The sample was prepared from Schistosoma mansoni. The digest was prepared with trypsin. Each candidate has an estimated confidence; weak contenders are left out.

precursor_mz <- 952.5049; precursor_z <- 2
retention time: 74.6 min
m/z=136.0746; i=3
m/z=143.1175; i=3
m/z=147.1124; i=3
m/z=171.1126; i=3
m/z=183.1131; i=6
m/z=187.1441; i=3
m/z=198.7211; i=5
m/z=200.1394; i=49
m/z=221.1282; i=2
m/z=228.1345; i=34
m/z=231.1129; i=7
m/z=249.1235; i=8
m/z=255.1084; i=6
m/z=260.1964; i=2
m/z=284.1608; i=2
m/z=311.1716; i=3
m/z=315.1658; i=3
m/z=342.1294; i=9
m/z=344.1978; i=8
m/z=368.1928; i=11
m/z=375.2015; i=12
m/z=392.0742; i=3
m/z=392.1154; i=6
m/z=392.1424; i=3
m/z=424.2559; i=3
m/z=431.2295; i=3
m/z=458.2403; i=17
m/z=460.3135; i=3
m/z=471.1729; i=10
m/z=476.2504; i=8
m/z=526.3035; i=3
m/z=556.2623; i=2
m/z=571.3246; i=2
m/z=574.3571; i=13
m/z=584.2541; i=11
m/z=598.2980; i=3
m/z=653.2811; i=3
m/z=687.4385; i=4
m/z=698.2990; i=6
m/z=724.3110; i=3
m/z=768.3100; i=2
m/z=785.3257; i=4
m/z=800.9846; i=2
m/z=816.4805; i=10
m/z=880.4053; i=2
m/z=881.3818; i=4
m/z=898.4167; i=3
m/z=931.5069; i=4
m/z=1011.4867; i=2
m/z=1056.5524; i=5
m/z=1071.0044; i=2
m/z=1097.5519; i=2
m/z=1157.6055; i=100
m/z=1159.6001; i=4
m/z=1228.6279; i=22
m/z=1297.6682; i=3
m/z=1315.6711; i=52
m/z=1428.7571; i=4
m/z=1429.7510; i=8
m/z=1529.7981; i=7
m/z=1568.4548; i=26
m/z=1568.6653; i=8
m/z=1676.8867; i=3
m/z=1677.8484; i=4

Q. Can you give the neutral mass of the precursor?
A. First m/z − 1.00728, then × 2: 1902.995 Da.

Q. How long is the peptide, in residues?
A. Residues: 17.

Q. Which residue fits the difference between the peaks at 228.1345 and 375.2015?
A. The two peaks differ by 147.0670; this matches phenylalanine (F), residue mass 147.0684.

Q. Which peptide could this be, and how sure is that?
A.
1. NIFTLSAPEDEINSLIK [confident]

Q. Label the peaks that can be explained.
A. y1 147.11 | a2 200.14 | internal-FT-CO 221.13 | b2 228.13 | internal-FT-H2O 231.11 | internal-FT 249.12 | y2 260.20 | internal-INS 315.17 | internal-PED 342.13 | b3 375.20 | b4-H2O 458.24 | y4 460.31 | internal-PEDE 471.17 | b4 476.25 | b5-H2O 571.32 | y5 574.36 | internal-PEDEI 584.25 | y6 687.44 | internal-PEDEIN 698.30 | y7 816.48 | y8 931.51 | y10 1157.61 | y11 1228.63 | y12-H2O 1297.67 | y12 1315.67 | y13 1428.76 | y14 1529.80 | y15 1676.89

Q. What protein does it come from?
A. Charged multivesicular body protein 1a (A0A3Q0KG83), residues 143 to 159 (not unique: other genes encoding it, 1).

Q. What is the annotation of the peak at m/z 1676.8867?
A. Peak m/z 1676.8867 -> y15: the last 15 residues (FTLSAPEDEINSLIK), charge 1+.

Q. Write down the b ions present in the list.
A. b2, b3 and b4.

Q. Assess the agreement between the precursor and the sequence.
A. By calculation the m/z is 952.5042, which means an error of +0.7 ppm.